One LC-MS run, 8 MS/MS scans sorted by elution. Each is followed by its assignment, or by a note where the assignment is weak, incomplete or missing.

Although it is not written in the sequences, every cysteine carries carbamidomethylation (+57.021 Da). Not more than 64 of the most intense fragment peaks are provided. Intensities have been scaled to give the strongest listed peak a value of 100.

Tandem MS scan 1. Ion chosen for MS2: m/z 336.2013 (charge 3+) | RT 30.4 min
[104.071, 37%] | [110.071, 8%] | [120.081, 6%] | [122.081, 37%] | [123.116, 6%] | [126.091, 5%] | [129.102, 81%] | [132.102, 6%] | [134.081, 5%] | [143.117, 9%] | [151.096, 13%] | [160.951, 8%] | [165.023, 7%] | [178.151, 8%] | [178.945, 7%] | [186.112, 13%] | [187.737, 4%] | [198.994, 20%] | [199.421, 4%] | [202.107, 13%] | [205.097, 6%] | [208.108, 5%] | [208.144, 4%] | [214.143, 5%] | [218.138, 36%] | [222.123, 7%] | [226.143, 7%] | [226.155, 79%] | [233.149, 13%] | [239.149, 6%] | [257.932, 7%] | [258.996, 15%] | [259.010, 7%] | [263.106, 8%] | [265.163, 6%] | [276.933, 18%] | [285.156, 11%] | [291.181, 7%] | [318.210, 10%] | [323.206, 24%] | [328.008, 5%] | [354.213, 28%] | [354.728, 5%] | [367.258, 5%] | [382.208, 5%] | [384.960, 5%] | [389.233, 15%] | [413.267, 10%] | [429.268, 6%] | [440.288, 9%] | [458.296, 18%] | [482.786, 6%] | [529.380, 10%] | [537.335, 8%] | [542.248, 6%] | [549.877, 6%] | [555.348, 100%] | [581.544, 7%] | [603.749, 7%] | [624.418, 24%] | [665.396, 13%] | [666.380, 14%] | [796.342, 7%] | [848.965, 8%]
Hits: no confident match
Measured neutral mass: 1005.582 Da

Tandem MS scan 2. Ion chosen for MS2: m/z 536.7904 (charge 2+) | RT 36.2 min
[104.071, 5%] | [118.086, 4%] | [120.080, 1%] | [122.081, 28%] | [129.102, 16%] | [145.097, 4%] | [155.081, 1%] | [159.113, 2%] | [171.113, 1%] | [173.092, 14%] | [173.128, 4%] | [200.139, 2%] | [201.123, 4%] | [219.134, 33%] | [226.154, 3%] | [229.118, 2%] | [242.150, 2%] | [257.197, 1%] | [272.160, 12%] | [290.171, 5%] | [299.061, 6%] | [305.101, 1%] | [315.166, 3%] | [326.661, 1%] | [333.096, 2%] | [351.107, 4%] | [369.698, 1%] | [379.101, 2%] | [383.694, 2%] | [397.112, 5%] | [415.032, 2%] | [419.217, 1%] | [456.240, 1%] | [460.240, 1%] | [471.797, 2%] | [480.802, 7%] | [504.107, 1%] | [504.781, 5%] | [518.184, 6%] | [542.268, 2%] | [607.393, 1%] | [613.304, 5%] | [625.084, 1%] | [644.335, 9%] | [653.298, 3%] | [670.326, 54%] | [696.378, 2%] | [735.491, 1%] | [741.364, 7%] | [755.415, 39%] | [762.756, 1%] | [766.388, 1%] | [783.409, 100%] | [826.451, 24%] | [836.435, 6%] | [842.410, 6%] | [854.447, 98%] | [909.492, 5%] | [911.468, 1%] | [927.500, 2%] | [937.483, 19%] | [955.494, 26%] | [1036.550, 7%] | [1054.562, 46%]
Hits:
1. SPRSNAGIATV: almost certain
Modified residues: none; Formula: C44H77N15O16; Measured neutral mass: 1071.566 Da
Peaks accounted for: 118.09 -> y1; 219.13 -> y2; 290.17 -> y3; 542.27 -> b5; 613.30 -> b6; 670.33 -> b7; 783.41 -> b8; 854.45 -> b9; 955.49 -> b10; 201.12 -> y2-18; 272.16 -> y3-18; 653.30 -> b7-17; 326.66 -> b7-18^2+; 766.39 -> b8-17; 383.69 -> b8-17^2+; 836.44 -> b9-18; 419.22 -> b9-17^2+; 937.48 -> b10-18; 755.42 -> a8; 826.45 -> a9; 927.50 -> a10; 145.10 -> internal-AT-28; 155.08 -> internal-AT-18; 171.11 -> internal-GI; 173.09 -> internal-AT; 242.15 -> internal-AGI

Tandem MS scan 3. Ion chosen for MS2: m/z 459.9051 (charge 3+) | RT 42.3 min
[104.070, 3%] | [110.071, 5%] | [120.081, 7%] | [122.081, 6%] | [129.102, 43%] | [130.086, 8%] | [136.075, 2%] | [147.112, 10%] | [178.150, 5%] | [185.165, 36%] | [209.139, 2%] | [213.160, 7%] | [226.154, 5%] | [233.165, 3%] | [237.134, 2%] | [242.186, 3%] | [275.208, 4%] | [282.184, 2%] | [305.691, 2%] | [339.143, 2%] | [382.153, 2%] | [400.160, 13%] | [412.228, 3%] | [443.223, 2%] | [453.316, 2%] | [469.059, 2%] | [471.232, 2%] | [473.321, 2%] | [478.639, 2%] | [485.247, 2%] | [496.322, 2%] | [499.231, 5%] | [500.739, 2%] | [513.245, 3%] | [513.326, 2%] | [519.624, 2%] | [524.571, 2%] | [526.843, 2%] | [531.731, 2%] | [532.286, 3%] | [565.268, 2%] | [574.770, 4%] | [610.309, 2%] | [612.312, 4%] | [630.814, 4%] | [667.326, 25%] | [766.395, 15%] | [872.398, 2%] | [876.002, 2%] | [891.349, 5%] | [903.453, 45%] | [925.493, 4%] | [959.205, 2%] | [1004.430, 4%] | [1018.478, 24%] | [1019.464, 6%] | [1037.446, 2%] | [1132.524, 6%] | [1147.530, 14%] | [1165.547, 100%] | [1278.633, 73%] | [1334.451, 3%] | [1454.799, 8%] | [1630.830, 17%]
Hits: no peptide assigned
Measured neutral mass: 1376.693 Da

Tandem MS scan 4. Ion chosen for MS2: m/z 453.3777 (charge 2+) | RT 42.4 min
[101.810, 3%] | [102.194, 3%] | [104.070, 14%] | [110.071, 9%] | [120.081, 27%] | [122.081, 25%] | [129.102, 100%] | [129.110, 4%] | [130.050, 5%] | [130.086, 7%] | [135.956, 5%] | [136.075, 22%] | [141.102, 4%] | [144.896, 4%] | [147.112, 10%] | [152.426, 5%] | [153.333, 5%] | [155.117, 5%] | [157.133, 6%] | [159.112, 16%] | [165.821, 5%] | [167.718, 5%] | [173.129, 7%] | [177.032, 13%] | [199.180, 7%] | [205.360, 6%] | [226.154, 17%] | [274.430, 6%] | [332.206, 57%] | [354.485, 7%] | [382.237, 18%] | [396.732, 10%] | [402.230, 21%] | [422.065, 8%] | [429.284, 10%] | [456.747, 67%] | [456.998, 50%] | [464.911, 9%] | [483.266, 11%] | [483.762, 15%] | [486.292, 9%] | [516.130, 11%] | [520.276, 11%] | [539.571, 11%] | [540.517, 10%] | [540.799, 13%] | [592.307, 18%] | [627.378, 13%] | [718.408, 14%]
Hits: unassigned
Measured neutral mass: 904.741 Da

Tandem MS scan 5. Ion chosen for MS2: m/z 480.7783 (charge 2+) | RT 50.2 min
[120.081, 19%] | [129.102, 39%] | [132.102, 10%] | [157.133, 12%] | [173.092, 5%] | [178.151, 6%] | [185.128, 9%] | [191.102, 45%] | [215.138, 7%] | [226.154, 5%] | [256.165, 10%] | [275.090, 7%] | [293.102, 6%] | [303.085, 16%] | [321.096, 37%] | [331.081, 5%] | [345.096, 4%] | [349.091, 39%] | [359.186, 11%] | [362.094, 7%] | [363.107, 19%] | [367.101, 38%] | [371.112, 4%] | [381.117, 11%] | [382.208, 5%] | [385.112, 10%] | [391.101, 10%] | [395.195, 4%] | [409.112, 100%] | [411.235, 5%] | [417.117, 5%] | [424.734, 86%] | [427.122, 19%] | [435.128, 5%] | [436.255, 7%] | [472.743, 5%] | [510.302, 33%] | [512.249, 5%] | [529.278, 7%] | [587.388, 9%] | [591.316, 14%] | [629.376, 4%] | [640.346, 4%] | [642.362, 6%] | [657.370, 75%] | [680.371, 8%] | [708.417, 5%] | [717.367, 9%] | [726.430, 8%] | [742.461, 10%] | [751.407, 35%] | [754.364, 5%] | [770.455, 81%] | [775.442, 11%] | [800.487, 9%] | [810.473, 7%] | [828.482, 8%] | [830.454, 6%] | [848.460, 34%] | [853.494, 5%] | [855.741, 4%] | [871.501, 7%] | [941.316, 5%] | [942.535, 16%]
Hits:
1. KPANVFITA: highly likely
Modified residues: none; Formula: C45H73N11O12; Measured neutral mass: 959.542 Da
Peaks accounted for: 191.10 -> y2; 226.15 -> b2; 411.24 -> b4; 510.30 -> b5; 657.37 -> b6; 770.46 -> b7; 871.50 -> b8; 436.26 -> b8^2+; 173.09 -> y2-18; 640.35 -> b6-17; 853.49 -> b8-18; 629.38 -> a6; 742.46 -> a7; 382.21 -> internal-PANV; 529.28 -> internal-PANVF; 642.36 -> internal-PANVFI; 120.08 -> immonium F
Further peaks fit a co-eluting peptide: LPASVHPQL [z=2] - 132.10 -> y1; 680.37 -> y6; 751.41 -> y7; 830.45 -> b8; 848.46 -> y8

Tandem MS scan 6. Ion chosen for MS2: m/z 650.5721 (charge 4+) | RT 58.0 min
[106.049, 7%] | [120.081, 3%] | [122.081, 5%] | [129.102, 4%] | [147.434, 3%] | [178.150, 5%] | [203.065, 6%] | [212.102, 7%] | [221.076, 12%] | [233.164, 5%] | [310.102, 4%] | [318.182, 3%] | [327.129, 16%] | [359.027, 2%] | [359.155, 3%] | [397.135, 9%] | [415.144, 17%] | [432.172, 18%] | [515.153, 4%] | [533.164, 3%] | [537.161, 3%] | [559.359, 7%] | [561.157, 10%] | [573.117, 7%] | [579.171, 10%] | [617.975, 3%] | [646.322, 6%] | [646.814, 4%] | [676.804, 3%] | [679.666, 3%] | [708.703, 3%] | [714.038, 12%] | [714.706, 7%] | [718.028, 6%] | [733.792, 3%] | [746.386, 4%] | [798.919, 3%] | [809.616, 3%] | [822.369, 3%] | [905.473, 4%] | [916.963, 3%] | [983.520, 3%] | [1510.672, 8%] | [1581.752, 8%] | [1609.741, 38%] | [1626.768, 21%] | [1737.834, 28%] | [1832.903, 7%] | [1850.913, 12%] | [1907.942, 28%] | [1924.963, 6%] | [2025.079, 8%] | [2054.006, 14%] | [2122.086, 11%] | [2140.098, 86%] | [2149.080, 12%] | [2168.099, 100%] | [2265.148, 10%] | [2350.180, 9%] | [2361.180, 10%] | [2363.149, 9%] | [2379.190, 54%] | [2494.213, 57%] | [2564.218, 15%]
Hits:
1. DKDGKYDSSREAGTVKLFGLPNDS: highly likely
Modified residues: none; Formula: C111H175N31O41; Measured neutral mass: 2598.259 Da
Peaks accounted for: 106.05 -> y1; 221.08 -> y2; 432.17 -> y4; 359.16 -> b3; 676.80 -> b12^2+; 1510.67 -> b14; 1609.74 -> b15; 1737.83 -> b16; 1850.91 -> b17; 2168.10 -> b20; 2265.15 -> b21; 2379.19 -> b22; 2494.21 -> b23; 203.07 -> y2-18; 415.14 -> y4-17; 1832.90 -> b17-18; 916.96 -> b17-18^2+; 2361.18 -> b22-18; 1581.75 -> a15; 2140.10 -> a20; 212.10 -> internal-PN; 318.18 -> internal-LFG; 327.13 -> internal-PND; 120.08 -> immonium F

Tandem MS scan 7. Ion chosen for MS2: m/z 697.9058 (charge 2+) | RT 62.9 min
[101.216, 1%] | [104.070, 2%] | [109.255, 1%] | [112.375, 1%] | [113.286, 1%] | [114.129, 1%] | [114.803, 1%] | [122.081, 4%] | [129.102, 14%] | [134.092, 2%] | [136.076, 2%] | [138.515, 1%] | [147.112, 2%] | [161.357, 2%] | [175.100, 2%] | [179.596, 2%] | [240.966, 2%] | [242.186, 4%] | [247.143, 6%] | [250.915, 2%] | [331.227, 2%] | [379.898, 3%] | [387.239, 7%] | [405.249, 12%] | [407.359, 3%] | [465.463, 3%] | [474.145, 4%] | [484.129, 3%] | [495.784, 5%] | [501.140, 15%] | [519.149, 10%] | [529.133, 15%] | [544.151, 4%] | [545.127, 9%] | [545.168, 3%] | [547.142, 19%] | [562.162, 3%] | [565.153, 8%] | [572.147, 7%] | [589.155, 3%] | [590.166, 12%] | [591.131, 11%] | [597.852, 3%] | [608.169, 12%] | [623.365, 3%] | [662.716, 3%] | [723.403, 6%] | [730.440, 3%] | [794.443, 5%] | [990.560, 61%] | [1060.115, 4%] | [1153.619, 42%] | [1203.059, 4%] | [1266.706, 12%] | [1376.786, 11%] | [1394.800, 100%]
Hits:
1. KLYPVASLFTQK: highly likely
Modified residues: none; Formula: C67H107N15O17; Measured neutral mass: 1393.797 Da
Peaks accounted for: 147.11 -> y1; 723.40 -> y6; 794.44 -> y7; 990.56 -> y9; 495.78 -> y9^2+; 1153.62 -> y10; 1266.71 -> y11; 242.19 -> b2; 405.25 -> b3; 129.10 -> y1-18; 387.24 -> b3-18; 1394.80 -> precursor; 136.08 -> immonium Y

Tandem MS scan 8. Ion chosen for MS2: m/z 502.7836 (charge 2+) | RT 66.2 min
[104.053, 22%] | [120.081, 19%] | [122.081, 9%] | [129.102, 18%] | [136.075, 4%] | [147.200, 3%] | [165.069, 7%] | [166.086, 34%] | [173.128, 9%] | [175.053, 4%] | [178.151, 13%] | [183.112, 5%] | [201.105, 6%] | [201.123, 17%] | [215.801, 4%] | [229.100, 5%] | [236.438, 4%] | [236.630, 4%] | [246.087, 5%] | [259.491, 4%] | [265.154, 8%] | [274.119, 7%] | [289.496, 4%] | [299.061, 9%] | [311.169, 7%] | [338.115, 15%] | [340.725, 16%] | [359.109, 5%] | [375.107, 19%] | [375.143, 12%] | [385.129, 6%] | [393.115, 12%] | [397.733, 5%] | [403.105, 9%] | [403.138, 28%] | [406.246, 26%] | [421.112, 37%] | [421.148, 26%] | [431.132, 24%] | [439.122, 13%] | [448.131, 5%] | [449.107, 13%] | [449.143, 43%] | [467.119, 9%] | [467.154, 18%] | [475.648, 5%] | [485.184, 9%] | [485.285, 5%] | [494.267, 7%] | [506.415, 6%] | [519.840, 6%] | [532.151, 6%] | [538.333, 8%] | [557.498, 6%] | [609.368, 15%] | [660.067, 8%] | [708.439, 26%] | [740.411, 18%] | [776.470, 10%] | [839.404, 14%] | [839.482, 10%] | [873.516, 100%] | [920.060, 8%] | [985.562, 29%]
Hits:
1. MPNVKVAVF: about even
Measured neutral mass: 1003.553 Da
Peaks accounted for: 166.09 -> y1; 265.15 -> y2; 776.47 -> y7; 873.52 -> y8; 229.10 -> b2; 740.41 -> b7; 839.48 -> b8; 201.11 -> a2; 494.27 -> precursor-17^2+; 311.17 -> internal-PNV; 538.33 -> internal-PNVKV; 609.37 -> internal-PNVKVA; 104.05 -> immonium M; 120.08 -> immonium F

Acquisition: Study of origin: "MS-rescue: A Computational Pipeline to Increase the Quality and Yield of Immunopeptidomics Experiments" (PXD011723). The sample derives from Homo sapiens. Immunopeptidomics of the Jurkat T-cell leukemia line, in which HLA class I peptides were isolated after cell lysis with different detergents at concentrations above or below their critical micelle concentration. The data serve to test a computational pipeline that refines peptide-spectrum assignment using the HLA allele binding specificities of the cell line. Detergent lysis, W6/32 anti-HLA class I immunoprecipitation, acid elution, reversed-phase prefractionation pooled into two fractions (odd/even), nano-UPLC-MS/MS on Orbitrap Fusion Lumos, unspecific cleavage, label-free. Protease: none. MS used: Orbitrap Fusion Lumos.